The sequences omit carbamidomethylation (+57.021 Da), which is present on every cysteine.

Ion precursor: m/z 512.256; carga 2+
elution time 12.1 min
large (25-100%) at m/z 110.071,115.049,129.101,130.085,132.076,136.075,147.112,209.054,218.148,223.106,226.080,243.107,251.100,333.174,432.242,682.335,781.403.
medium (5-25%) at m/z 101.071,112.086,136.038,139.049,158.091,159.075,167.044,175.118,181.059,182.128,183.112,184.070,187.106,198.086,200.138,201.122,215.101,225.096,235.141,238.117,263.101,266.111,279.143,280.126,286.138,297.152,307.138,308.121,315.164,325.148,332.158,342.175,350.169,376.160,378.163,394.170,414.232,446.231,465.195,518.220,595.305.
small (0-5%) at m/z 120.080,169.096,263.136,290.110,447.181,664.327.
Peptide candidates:
* NQVSYVDAK (0.99)
Modifications: none
Chemical formula: C44H70N12O16
Theoretical neutral mass: 1022.5033 Da
Matched intensity: 68%
Backbone bonds with an ion: 7 of 8
Source protein: Lipoprotein (SCO4934, Q9EWW2)
Protein's organism: Streptomyces coelicolor
Stretches of unproven order: N1-Q2
Annotated peaks: 101.071 Q immonium, 129.101 y1-H2O, 130.085 y1-NH3, 136.075 Y immonium, 147.112 y1, 169.096 internal-VS-H2O, 187.106 internal-VS, 200.138 y2-H2O, 201.122 y2-NH3, 215.101 internal-VD, 218.148 y2, 223.106 internal-SY-CO, 225.096 b2-H2O, 226.080 b2-NH3, 235.141 internal-YV-CO, 243.107 b2, 251.100 internal-SY, 263.136 internal-YV, 286.138 internal-VDA, 315.164 y3-H2O, 325.148 b3-NH3, 332.158 internal-VSY-H2O, 333.174 y3, 342.175 b3, 350.169 internal-VSY, 378.163 internal-YVD, 414.232 y4-H2O, 432.242 y4, 446.231 y8-H2O++, 465.195 internal-SYVD, 595.305 y5, 664.327 y6-H2O, 682.335 y6, 781.403 y7

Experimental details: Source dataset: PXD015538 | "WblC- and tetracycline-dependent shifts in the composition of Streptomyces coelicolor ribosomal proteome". Sampled organism(s): Streptomyces coelicolor A3(2). The sample: strain: A3(2); material: 70S ribosome fraction; genotype: wild type; treatment: untreated. Digestion protease: trypsin. Fragment spectra were generated by HCD and measured on Q Exactive.